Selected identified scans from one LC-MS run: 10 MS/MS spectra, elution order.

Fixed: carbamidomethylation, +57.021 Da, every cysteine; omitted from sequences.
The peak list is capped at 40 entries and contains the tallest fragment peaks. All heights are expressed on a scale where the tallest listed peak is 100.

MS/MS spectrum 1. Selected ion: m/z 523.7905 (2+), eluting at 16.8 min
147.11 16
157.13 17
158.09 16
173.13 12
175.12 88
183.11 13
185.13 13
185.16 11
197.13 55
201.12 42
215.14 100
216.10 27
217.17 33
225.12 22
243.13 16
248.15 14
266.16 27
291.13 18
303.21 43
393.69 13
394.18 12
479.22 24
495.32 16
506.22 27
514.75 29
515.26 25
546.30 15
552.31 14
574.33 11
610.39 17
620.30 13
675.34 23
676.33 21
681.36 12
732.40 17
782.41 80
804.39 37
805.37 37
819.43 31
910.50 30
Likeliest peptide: VTQEIVTEK 90%
Modifications: none
Monoisotopic mass: 1045.5655 Da
Precursor mass error: +0.9 ppm
Explained intensity: 8%
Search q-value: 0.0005
Fragment annotation: 147.11 = y1, 173.13 = a2, 183.11 = b2-H2O, 201.12 = b2

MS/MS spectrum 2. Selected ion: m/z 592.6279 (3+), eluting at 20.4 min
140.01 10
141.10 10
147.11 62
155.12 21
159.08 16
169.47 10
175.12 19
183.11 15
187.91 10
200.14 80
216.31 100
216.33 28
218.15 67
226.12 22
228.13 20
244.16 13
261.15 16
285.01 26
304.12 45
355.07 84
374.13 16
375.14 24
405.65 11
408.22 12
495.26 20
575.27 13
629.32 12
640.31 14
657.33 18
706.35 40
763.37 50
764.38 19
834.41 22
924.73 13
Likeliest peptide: NIGRDTPTSAGPNSFNK 99%
Modifications: none
Monoisotopic mass: 1774.8598 Da
Precursor mass error: +1.2 ppm
Explained intensity: 39%
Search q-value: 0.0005
Fragment annotation: 147.11 = y1, 200.14 = a2, 226.12 = int AGP, 228.13 = b2, 261.15 = y2, 408.22 = y3, 495.26 = y4, 640.31 = b6-NH3, 657.33 = b6, 706.35 = y6, 763.37 = y7, 834.41 = y8

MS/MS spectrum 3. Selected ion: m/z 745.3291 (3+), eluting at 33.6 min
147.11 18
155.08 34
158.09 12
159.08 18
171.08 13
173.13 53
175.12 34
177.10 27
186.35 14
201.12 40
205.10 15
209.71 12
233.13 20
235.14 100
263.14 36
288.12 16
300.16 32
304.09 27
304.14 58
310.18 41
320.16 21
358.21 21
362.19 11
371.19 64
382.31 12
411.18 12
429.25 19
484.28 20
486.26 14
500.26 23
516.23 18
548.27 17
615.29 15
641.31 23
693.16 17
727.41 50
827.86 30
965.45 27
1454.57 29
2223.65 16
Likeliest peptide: VYGPYTVTNCGEHDTTEYK 90%
Modifications: only the fixed ones
Monoisotopic mass: 2232.9634 Da
Precursor mass error: +0.9 ppm
Explained intensity: 28%
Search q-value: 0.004
Fragment annotation: 147.11 = y1, 235.14 = a2, 263.14 = b2, 310.18 = y2, 320.16 = b3, 641.31 = y5, 827.86 = y14²⁺, 1454.57 = y12

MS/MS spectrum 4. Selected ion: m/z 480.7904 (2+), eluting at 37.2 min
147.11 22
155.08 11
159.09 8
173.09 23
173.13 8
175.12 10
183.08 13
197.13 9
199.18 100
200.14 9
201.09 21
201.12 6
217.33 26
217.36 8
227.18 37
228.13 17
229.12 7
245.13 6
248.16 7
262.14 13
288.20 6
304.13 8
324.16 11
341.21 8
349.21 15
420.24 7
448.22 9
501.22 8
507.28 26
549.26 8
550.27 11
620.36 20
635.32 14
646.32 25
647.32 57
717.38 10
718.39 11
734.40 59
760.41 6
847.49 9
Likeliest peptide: LLNLSATTK 99%
Modifications: none
Monoisotopic mass: 959.5651 Da
Precursor mass error: +1.1 ppm
Explained intensity: 57%
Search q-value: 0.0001
Fragment annotation: 147.11 = y1, 155.08 = int AT-H2O, 173.09 = int AT, 173.13 = int LS-CO, 199.18 = a2, 200.14 = int LN-CO, 201.12 = int LS, 227.18 = b2, 228.13 = int LN, 248.16 = y2, 341.21 = b3, 349.21 = y3, 420.24 = y4, 507.28 = y5, 620.36 = y6, 717.38 = y7-NH3, 734.40 = y7, 847.49 = y8

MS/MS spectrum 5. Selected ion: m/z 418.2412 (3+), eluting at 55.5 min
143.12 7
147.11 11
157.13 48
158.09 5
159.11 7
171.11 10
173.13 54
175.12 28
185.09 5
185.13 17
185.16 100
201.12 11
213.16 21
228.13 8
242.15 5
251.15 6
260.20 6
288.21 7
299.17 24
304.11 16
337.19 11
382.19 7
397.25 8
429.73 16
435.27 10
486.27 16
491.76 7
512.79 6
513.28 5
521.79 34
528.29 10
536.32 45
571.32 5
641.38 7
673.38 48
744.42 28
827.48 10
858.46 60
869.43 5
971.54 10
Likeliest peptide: SLQPSVLMHLK 99%
Modifications: none
Monoisotopic mass: 1251.7009 Da
Precursor mass error: +0.7 ppm
Explained intensity: 16%
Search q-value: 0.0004
Fragment annotation: 147.11 = y1, 173.13 = a2, 201.12 = b2, 260.20 = y2, 397.25 = y3, 528.29 = y4, 641.38 = y5, 827.48 = y7
Probable co-eluting peptide: IVALNAHTFLR [z=3] - 175.12 = y1, 213.16 = b2, 435.27 = y3, 536.32 = y4, 673.38 = y5, 744.42 = y6, 858.46 = y7, 971.54 = y8

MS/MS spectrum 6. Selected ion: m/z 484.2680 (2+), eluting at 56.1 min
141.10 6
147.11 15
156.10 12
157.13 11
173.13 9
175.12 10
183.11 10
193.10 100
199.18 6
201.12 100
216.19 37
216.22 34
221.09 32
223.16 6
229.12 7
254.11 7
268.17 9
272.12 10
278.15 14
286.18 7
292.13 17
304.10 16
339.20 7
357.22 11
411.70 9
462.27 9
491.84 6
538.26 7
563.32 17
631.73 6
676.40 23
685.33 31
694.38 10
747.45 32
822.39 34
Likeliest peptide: GYALTAIMK 90%; else GYALTALMK 5%
Modifications: none
Monoisotopic mass: 966.5208 Da
Precursor mass error: +0.6 ppm
Explained intensity: 42%
Fragment annotation, taking the likeliest candidate: 147.11 = y1, 193.10 = a2, 221.09 = b2, 268.17 = int ALT-H2O, 278.15 = y2, 286.18 = int ALT, 292.13 = b3, 357.22 = int ALTA, 462.27 = y4, 563.32 = y5, 676.40 = y6, 747.45 = y7

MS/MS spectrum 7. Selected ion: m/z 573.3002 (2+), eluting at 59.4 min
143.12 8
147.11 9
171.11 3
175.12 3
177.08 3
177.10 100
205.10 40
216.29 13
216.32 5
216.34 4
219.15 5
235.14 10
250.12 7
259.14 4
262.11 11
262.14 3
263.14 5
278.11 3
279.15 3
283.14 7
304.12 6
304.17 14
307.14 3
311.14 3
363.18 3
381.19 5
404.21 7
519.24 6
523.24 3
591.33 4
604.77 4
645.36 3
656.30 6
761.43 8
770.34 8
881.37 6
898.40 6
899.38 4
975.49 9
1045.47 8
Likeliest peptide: AVSGWEEVLR 90%
Modifications: none
Monoisotopic mass: 1144.5877 Da
Precursor mass error: -1.6 ppm
Explained intensity: 7%
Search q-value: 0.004
Fragment annotation: 143.12 = a2, 171.11 = b2, 175.12 = y1, 645.36 = y5, 975.49 = y8

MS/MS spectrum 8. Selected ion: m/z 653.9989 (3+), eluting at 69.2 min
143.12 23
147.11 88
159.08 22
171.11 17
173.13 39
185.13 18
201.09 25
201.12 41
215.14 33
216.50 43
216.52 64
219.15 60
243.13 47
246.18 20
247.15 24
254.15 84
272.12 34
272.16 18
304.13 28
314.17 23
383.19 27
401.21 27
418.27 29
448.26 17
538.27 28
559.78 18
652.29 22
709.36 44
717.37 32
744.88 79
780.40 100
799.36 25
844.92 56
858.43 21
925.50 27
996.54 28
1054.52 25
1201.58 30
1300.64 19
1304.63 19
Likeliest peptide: ASLEAAIADAEQRGEMAVK 99%
Modifications: none
Monoisotopic mass: 1958.9731 Da
Precursor mass error: +0.9 ppm
Explained intensity: 64%
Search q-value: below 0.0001
Fragment annotation: 143.12 = int AV-CO, 147.11 = y1, 159.08 = b2, 171.11 = int AV, 173.13 = int SL-CO, 185.13 = int AI, 201.09 = int EA, 201.12 = int SL, 215.14 = int LE-CO, 243.13 = int LE, 246.18 = y2, 254.15 = b3-H2O, 272.12 = int EAA, 272.16 = b3, 314.17 = int LEA, 383.19 = b4-H2O, 401.21 = b4, 448.26 = y4, 559.78 = y10²⁺, 709.36 = y13²⁺, 744.88 = y14²⁺, 780.40 = y15²⁺, 844.92 = y16²⁺, 1304.63 = y12

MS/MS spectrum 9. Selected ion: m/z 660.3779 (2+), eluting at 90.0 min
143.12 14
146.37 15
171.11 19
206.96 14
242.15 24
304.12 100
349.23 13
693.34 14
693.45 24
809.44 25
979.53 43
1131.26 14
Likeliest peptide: GLAVGIALVMYGR 90%
Modifications: none
Monoisotopic mass: 1318.7431 Da
Precursor mass error: -1.4 ppm
Explained intensity: 39%
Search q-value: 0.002
Fragment annotation: 143.12 = a2, 171.11 = b2, 242.15 = b3, 809.44 = y7, 979.53 = y9

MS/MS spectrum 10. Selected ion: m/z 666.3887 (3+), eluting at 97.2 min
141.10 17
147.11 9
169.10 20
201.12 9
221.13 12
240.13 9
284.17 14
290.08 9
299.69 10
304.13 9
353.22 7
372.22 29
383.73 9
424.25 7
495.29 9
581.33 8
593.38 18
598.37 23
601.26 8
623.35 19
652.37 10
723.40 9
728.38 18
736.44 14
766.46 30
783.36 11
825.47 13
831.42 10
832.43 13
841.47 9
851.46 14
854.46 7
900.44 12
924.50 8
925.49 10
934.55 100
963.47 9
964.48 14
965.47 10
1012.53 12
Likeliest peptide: LDPAALAAQLVPAPAPAAALR 90%
Modifications: none
Monoisotopic mass: 1996.1469 Da
Precursor mass error: -1.3 ppm
Explained intensity: 43%
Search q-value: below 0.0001
Fragment annotation: 201.12 = a2, 240.13 = int PAA, 299.69 = y6²⁺, 353.22 = int PAAL, 383.73 = y8²⁺, 424.25 = int PAALA, 495.29 = int PAALAA, 581.33 = b6, 598.37 = y6, 652.37 = b7, 723.40 = b8, 766.46 = y8, 851.46 = b9, 934.55 = y10
Probable co-eluting peptide: KIEDELITFVCETASATCPLVHK [z=4] - 147.11 = y1, 284.17 = y2, 593.38 = y5, 728.38 = b6, 841.47 = b7, 854.46 = y7, 925.49 = y8, 1012.53 = y9

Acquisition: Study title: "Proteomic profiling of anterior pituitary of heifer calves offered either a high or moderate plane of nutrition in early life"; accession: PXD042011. The sample comes from Bos taurus. Sample conditions: material: anterior pituitary; treatment: high plane of nutrition; time: 21 weeks of age. Digested with trypsin. For these measurements the instrument was Q Exactive HF and fragmentation was done by HCD.